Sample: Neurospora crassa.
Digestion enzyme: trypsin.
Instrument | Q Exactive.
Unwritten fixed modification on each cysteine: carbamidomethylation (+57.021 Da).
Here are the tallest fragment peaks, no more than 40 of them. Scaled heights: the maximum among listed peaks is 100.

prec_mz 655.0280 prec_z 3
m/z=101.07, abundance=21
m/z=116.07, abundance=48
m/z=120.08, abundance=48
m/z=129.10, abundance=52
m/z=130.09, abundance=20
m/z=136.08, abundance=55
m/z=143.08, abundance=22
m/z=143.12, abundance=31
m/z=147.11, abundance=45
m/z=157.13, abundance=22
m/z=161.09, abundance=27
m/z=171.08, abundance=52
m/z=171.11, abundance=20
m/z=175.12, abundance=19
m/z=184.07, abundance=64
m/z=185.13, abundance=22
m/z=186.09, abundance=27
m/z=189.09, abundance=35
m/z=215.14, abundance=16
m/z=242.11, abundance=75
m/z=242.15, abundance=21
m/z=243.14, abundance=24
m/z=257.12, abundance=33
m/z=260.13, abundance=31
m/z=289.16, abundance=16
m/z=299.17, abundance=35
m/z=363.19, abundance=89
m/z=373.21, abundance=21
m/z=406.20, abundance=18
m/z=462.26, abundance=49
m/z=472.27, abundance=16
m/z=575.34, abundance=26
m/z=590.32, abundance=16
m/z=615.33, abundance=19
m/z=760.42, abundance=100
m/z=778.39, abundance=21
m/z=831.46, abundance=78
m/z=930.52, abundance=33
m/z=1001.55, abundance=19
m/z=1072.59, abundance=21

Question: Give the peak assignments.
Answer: {"147.11": "y1", "363.19": "y3", "462.26": "y4", "575.34": "y5", "760.42": "y7", "831.46": "y8", "930.52": "y9", "1001.55": "y10", "1072.59": "y11", "189.09": "b2", "260.13": "b3", "373.21": "b4", "472.27": "b5", "615.33": "b6", "778.39": "b7", "129.10": "y1-H2O", "130.09": "y1-NH3", "171.08": "b2-H2O", "242.11": "b3-H2O", "161.09": "a2", "143.08": "internal AA", "143.12": "internal AV-CO", "157.13": "internal AI-CO", "171.11": "internal AV", "185.13": "internal AI", "186.09": "internal GQ", "215.14": "internal VE(+14.02)-CO", "242.15": "internal QL", "243.14": "internal VE(+14.02)", "257.12": "internal AGQ", "299.17": "internal GQL", "406.20": "internal VE(+14.02)Y", "101.07": "imm Q", "136.08": "imm Y"}

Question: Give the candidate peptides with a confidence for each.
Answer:
1) STAIVE(+14.02)YIAAVAGQLVSEK	90%